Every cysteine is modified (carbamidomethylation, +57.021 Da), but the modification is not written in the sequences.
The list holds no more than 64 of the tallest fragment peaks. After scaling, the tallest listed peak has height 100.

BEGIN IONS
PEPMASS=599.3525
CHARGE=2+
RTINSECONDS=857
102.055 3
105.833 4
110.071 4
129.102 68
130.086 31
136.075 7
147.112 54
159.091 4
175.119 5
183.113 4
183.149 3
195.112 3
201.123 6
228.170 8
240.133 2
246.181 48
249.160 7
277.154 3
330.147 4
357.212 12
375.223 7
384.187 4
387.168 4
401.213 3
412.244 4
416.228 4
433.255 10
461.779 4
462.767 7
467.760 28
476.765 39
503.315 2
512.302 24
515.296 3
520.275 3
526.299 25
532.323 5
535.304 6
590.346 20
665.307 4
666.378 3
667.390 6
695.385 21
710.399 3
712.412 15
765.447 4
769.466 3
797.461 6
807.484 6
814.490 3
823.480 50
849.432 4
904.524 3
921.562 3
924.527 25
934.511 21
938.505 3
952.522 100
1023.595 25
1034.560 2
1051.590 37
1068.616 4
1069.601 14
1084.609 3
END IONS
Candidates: {"LYRVYKEVK": "very strong"}
Modifications: none; Theoretical neutral mass: 1196.6917 Da; Cleavages seen: 8 of 8; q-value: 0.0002; Protein match: ATP synthase peripheral stalk subunit b, mitochondrial (ATP5PB, P24539); Taxon: Homo sapiens; Observed mass: 1196.690 Da; Stretches of unproven order: none
Peak assignments: {"102.055": "E immonium", "129.102": "y1-H2O", "130.086": "y1-NH3", "136.075": "Y immonium", "147.112": "y1", "228.170": "y2-H2O", "246.181": "y2", "249.160": "a2", "277.154": "b2", "357.212": "y3-H2O", "375.223": "y3", "412.244": "b6^2", "416.228": "b3-NH3", "433.255": "b3", "467.760": "b7-H2O^2", "476.765": "b7^2", "503.315": "y4", "515.296": "b4-NH3", "520.275": "int VYKE", "526.299": "b8^2", "532.323": "b4", "590.346": "p-H2O^2", "666.378": "y5", "667.390": "a5", "695.385": "b5", "765.447": "y6", "823.480": "b6", "904.524": "y7-NH3", "924.527": "a7", "934.511": "b7-H2O", "952.522": "b7", "1023.595": "a8", "1034.560": "b8-NH3", "1051.590": "b8", "1084.609": "y8"}

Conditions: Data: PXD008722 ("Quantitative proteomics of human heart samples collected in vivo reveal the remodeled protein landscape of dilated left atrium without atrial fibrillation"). The sample was taken from Homo sapiens. The sample: material: right atrium biopsy; clinical group: mitral valve regurgitation; fraction: 12. The protease here was trypsin. How were the spectra acquired? On Q Exactive, using HCD.